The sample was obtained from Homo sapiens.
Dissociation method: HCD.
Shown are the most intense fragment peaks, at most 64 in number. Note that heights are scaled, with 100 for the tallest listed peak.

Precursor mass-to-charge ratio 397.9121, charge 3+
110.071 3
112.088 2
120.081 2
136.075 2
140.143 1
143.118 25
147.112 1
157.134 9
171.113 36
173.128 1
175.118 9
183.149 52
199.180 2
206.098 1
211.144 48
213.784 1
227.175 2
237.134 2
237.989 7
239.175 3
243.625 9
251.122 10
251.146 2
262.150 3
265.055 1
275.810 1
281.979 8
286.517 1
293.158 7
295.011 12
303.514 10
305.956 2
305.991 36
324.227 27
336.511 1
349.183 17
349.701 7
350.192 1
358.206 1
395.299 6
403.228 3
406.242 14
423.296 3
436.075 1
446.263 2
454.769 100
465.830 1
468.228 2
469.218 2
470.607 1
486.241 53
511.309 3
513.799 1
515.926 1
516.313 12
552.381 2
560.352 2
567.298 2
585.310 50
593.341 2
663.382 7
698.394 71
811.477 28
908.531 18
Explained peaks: y1 (175.118) | y2 (262.150) | y3 (349.183) | y4 (486.241) | y4²⁺ (243.625) | y5 (585.310) | y5²⁺ (293.158) | y6 (698.394) | y6²⁺ (349.701) | y7 (811.477) | y7²⁺ (406.242) | y8 (908.531) | y8²⁺ (454.769) | y8³⁺ (303.514) | y9²⁺ (511.309) | b2 (171.113) | y4-H2O (468.228) | y4-NH3 (469.218) | y5-H2O (567.298) | a2 (143.118) | IP-CO internal (183.149) | LL-CO internal (199.180) | IP internal (211.144) | LL internal (227.175) | VH internal (237.134) | IPL internal (324.227) | PLLV internal (423.296) | PLLVH internal (560.352) | imm(H) (110.071) | imm(R-NH3) (112.088)
Call: VAIPLLVHSSR
Conf.: high
Modified residues: none
Explained intensity: 80%
Cleavages seen: 9 of 10